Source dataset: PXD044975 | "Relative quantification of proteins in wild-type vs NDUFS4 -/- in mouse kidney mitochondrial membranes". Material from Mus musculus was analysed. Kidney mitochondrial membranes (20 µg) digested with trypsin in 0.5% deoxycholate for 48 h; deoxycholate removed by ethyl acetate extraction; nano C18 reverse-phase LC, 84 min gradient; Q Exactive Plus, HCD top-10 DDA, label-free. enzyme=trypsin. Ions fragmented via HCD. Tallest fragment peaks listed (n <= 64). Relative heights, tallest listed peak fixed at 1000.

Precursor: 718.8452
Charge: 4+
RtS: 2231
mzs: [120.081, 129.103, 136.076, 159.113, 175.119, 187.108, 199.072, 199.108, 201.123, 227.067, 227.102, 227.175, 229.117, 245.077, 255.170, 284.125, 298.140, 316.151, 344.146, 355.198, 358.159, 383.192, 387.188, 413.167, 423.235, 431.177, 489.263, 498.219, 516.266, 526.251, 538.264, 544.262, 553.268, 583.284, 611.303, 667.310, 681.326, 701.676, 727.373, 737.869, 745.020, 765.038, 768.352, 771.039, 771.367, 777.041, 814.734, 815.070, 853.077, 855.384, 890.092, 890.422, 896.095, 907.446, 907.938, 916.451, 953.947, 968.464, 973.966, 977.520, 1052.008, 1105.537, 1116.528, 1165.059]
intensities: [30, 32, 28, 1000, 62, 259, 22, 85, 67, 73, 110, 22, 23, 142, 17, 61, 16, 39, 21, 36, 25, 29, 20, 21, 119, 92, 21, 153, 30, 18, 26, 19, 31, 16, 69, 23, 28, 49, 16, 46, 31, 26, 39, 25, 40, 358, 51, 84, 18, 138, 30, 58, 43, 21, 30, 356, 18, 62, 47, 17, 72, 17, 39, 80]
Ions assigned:
175.119,y1 +R
423.235,y3 +FT
538.264,y4 +D
667.310,y5 +E
768.352,y6 +T
855.384,y7 +S
968.464,y8 +L
1105.537,y9 +H
553.268,y9 2+
916.451,y15 2+
611.303,y15 3+
973.966,y16 2+ +D
1052.008,y18 2+ +GV
701.676,y18 3+
1116.528,y19 2+ +E
1165.059,y20 2+ +P
777.041,y20 3+
814.734,y21 3+ +L
853.077,y22 3+ +D
896.095,y23 3+ +E
187.108,b2 +SV
316.151,b3 +E
431.177,b4 +D
544.262,b5 +L
907.446,y15-H2O 2+
907.938,y15-NH3 2+
298.140,b3-H2O
413.167,b4-H2O
526.251,b5-H2O
159.113,a2
516.266,a5
199.108,internal PE-CO
201.123,internal LS
227.067,internal ED-H2O
227.102,internal PE
229.117,internal VE
245.077,internal ED
284.125,internal PEG
344.146,internal VED
358.159,internal EDL
383.192,internal PEGV
387.188,internal KEE
498.219,internal PEGVD
727.373,internal PSRKEE
120.081,imm(F)
815.070,y21 3+ isotope
Peptide call: SVEDLPEGVDPSRKEEHLSTEDFTR 99%
Mods: none | Calculated monoisotopic mass: 2871.3523 Da | Error: -0.2 ppm | Share of listed intensity explained: 89% | Bonds covered: 16 of 24 | Protein: Villin-1 (Vil1, Q62468) | Taxon: Mus musculus | Observed mass: 2871.352 Da | Stretches of unproven order: S1-V2, G8-V9, P11-E16, F23-T24